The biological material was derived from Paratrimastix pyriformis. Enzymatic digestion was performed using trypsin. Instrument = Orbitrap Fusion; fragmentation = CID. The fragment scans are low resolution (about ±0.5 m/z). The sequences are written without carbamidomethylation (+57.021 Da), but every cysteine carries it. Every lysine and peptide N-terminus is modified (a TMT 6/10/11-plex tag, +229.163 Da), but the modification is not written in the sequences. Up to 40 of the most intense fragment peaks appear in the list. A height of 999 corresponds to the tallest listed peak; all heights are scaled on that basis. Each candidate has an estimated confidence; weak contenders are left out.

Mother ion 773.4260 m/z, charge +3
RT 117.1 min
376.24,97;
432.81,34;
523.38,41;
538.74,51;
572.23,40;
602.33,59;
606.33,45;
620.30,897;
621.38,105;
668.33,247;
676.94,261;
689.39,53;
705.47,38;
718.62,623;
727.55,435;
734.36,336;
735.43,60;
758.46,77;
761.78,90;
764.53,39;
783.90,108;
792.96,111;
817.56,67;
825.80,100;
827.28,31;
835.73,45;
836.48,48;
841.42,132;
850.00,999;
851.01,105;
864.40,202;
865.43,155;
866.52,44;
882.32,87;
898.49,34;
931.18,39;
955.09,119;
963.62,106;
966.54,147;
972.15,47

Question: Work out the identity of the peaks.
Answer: 850.00: b13^2; 620.30: y3; 727.55: b11^2; 734.36: y4; 676.94: b10^2; 668.33: b4; 864.40: b6; 865.43: y5; 966.54: y6; 841.42: b13-NH3^2 or b13-H2O^2; 792.96: b12^2; 783.90: b12-H2O^2; 621.38: y3 isotope; 825.80: y12^2; 376.24: y1; 735.43: y4 isotope; 602.33: y3-H2O; 538.74: b8^2; 836.48: a6; 972.15: b15^2; 866.52: y5 isotope; 523.38: y2; 432.81: b6^2; 898.49: b14^2

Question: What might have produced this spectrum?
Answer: THTVPVPDYITMNPFK (0.99)

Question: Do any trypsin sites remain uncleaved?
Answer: Zero missed sites.

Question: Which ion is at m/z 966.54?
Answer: For m/z 966.54, the assignment is y6: the last 6 residues (TMNPFK), charge 1+.

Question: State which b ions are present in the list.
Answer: b4, b6, b8, b10, b11, b12, b13, b14 and b15.